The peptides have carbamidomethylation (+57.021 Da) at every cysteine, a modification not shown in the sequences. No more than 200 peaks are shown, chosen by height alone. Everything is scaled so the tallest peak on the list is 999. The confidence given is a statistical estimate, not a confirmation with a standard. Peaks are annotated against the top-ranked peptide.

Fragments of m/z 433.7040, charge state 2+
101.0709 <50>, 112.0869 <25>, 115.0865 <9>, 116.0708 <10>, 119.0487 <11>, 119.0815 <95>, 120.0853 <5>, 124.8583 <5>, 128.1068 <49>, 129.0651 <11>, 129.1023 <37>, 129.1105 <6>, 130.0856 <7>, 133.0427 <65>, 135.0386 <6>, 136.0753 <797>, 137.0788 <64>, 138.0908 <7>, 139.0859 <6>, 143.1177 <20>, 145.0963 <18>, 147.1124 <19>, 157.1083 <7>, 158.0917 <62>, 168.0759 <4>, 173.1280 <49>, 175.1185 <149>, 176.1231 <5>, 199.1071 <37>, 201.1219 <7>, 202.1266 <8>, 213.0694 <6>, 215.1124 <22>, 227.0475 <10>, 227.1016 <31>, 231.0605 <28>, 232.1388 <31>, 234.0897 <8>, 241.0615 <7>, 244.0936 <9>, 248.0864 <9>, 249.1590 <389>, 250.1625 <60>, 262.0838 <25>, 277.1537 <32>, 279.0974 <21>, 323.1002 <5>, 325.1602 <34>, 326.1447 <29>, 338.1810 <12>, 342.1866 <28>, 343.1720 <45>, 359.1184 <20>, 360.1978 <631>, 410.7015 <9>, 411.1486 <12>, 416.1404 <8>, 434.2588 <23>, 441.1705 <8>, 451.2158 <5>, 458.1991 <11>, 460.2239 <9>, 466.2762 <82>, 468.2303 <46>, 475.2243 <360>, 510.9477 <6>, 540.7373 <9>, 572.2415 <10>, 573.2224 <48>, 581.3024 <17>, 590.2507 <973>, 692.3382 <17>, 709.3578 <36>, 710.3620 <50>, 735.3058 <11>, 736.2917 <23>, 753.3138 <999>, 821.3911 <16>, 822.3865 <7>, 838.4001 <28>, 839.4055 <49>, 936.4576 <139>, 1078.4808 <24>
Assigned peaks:
101.0709 imm(Q)
112.0869 imm(R-NH3)
136.0753 imm(Y)
137.0788 imm(Y) M+1
157.1083 y1-H2O
158.0917 y1-NH3
175.1185 y1
176.1231 y1 M+1
215.1124 y2-NH3
231.0605 internal DD
232.1388 y2
244.0936 internal DQ
249.1590 a2
250.1625 a2 M+1
277.1537 b2
279.0974 internal YD
342.1866 y3-H2O
343.1720 y3-NH3
359.1184 internal DDQ
360.1978 y3
416.1404 internal DDQG
458.1991 y4-NH3
475.2243 y4
572.2415 y5-H2O
573.2224 y5-NH3
590.2507 y5
735.3058 y6-H2O
736.2917 y6-NH3
753.3138 y6
Candidate peptides:
* IYDDQGR (0.99)
PTMs: none
Elemental formula: C36H55N11O14
Theoretical neutral mass: 865.3930 Da
Share of listed intensity explained: 80%
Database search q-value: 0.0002
Measured neutral mass: 865.393 Da
Order not shown by the fragments: none

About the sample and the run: The specimen is from Homo sapiens. The sample: strain: peripheral blood mononuclear cells; material: whole cell lysate; extract: affinity pull-down on immobilised UNC0965 (biotinylated UNC0638). The enzyme used for digestion was trypsin. Data were collected on Q Exactive. Fragment peaks have been charge-reduced to 1+ wherever their charge could be determined.